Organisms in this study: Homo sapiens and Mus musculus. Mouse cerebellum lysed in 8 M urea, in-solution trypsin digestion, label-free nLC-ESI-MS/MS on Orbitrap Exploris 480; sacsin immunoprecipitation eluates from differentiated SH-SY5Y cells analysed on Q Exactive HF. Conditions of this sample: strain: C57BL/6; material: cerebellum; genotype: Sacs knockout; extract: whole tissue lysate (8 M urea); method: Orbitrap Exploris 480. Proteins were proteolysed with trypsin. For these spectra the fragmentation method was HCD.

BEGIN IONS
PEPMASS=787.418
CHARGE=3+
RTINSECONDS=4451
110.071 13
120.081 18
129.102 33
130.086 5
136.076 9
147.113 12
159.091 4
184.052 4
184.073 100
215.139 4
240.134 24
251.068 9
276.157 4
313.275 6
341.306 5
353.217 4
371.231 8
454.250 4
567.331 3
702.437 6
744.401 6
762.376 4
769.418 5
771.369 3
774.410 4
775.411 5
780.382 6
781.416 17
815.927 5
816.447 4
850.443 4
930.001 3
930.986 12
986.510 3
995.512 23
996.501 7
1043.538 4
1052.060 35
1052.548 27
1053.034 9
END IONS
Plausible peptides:
1) EKIETELRDICNDVLSLLEK (fairly confident)
PTMs: none | Molecular formula: C101H174N26O36S | Calculated monoisotopic mass: 2359.2305 Da | Intensity explained: 45% | Measured neutral mass: 2359.232 Da | Residues the ladder does not order: T5-D13, L15-L17
What each peak is: 129.10 -> y(1)-H2O | 130.09 -> y(1)-NH3 | 147.11 -> y(1) | 240.13 -> b(2)-H2O | 276.16 -> y(2) | 353.22 -> b(3)-H2O | 371.23 -> b(3) | 702.44 -> y(6) | 744.40 -> y(19)+++ | 771.37 -> b(13)-H2O++ | 780.38 -> b(13)++ | 781.42 -> parent-H2O+++ | 930.99 -> y(16)++ | 986.51 -> b(17)++ | 995.51 -> y(17)++ | 1043.54 -> y(18)-NH3++ | 1052.06 -> y(18)++